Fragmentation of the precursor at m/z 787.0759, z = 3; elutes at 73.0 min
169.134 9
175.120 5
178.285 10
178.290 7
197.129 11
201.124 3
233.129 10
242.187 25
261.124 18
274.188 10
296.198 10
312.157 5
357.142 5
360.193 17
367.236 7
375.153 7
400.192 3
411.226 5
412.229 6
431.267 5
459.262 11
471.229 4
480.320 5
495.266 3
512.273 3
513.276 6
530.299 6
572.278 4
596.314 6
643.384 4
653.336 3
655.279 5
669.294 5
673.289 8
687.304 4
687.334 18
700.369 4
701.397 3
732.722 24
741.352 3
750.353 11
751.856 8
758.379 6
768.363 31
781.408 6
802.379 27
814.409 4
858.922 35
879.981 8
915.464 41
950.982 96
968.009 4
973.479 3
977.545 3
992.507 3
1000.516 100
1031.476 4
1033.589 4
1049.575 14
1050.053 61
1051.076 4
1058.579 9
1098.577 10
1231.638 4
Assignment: YPVVALITEWRDENGNVEVR
Confidence: 0.99
Molecular formula: C105H163N29O33; Theoretical neutral mass: 2358.1968 Da; Share of listed intensity explained: 70%; Backbone bonds with an ion: 12 of 19; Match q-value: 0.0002; Species: Escherichia coli
Annotation:
169.134 9 int(PV-CO)
175.120 5 y(1)+
178.285 10 none
178.290 7 none
197.129 11 int(PV)
201.124 3 none
233.129 10 a(2)+
242.187 25 none
261.124 18 b(2)+
274.188 10 y(2)+
296.198 10 int(PVV)
312.157 5 none
357.142 5 none
360.193 17 b(3)+
367.236 7 int(PVVA)
375.153 7 none
400.192 3 none
411.226 5 none
412.229 6 none
431.267 5 a(4)+
459.262 11 b(4)+
471.229 4 none
480.320 5 int(PVVAL)
495.266 3 none
512.273 3 none
513.276 6 none
530.299 6 b(5)+
572.278 4 none
596.314 6 none
643.384 4 b(6)+
653.336 3 none
655.279 5 none
669.294 5 none
673.289 8 none
687.304 4 none
687.334 18 y(11)++
700.369 4 y(18)+++
701.397 3 none
732.722 24 y(19)+++
741.352 3 none
750.353 11 none
751.856 8 y(12)++
758.379 6 none
768.363 31 none
781.408 6 precursor-NH3+++
802.379 27 y(13)++
814.409 4 none
858.922 35 y(14)++
879.981 8 none
915.464 41 y(15)++
950.982 96 y(16)++
968.009 4 none
973.479 3 none
977.545 3 none
992.507 3 none
1000.516 100 y(17)++
1031.476 4 y(9)+
1033.589 4 none
1049.575 14 none
1050.053 61 y(18)++
1051.076 4 none
1058.579 9 none
1098.577 10 y(19)++
1231.638 4 none

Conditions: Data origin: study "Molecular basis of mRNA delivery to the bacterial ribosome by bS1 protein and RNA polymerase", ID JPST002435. The sample was prepared from Escherichia coli. Sample conditions: fraction: peptide SEC fraction 8. Digestion: trypsin. Spectra from Orbitrap Fusion Lumos, fragmentation method HCD.